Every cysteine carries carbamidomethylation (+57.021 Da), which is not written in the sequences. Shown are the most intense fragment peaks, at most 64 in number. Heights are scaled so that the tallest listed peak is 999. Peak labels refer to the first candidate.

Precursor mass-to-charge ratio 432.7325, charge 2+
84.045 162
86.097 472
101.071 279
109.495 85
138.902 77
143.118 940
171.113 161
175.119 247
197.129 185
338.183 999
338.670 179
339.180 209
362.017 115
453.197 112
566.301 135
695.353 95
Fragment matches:
y1	175.119
y2	338.183
y4	566.301
b2	171.113
y5-H2O(2+)	338.670
a2	143.118
Q-NH3 immonium	84.045
L/I immonium	86.097
Q immonium	101.071
Rank 1: GLQLDYR
How sure: favoured
Not ruled out: GIQLDYR, outside chance
I/L variants: identical fragment masses.
Neutral mass: 863.450 Da

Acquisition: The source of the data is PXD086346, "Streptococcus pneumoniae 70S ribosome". Sample species: Streptococcus pneumoniae TIGR4. The study checks for ribosomal protein bL27 and its N-terminal processing in purified 70S ribosomes of Streptococcus pneumoniae. Ribosomes from wild-type TIGR4 are compared with those from a TIGR4 mutant lacking the Prp protease, one run each. Enzymatic digestion was performed using trypsin. Source instrument: Q Exactive HF.